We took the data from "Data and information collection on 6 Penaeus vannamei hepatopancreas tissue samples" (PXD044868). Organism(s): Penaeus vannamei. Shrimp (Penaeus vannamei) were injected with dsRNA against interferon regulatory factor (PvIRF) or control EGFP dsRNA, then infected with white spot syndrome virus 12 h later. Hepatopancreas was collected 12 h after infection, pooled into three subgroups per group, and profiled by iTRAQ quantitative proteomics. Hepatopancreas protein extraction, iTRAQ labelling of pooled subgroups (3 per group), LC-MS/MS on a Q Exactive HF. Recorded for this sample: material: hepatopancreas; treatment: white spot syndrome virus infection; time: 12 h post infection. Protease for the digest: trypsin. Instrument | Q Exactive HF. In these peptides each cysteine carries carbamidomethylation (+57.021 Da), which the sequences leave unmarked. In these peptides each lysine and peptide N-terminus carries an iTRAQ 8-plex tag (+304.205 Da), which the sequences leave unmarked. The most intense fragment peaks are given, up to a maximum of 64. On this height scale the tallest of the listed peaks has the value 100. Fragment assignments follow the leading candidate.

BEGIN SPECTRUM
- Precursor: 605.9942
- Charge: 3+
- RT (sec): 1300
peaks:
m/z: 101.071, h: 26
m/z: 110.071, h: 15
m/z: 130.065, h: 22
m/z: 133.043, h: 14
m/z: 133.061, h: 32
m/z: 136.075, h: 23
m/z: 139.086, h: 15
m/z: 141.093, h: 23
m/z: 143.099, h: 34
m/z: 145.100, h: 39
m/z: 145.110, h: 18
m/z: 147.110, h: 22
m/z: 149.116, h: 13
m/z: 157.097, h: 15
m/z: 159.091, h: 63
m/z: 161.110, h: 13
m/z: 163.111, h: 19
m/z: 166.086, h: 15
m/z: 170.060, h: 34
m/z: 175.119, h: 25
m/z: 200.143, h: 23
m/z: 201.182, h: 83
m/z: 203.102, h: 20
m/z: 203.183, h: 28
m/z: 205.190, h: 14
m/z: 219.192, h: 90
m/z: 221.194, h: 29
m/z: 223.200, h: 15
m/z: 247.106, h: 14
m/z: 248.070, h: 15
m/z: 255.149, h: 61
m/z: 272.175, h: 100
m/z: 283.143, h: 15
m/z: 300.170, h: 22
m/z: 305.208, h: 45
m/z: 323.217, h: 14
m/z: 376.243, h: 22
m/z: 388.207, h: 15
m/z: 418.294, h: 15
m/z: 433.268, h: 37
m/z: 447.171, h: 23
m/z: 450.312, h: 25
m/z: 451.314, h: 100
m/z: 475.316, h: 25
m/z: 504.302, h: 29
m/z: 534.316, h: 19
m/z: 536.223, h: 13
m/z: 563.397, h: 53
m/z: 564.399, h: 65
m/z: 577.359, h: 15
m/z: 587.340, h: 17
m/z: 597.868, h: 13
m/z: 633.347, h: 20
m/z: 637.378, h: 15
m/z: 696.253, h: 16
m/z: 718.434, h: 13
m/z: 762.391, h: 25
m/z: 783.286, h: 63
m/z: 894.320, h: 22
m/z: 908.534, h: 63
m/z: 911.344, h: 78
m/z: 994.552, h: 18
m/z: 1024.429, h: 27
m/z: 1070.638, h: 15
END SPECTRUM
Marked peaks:
451.314  y1 +K
564.399  y2 +L
433.268  b1 +Q
504.302  b2 +A
633.347  b3 +E
762.391  b4 +E
101.071  Imm-Q
305.208  intact tag
Proposed sequence: QAEEM(+15.99)QSQLK
Confidence: 90%
Alternatives: none in contention
Modifications: oxidation on M5 | Elemental formula: C62[13C]14H130N20[15N]2O26S | Mass error: -2.8 ppm | Intensity explained: 18% | Bond coverage: 6 of 9 | Protein: Putative ribosome-binding protein 1 isoform X4 (C7M84_002150, A0A3R7N799) | Neutral mass: 1814.961 Da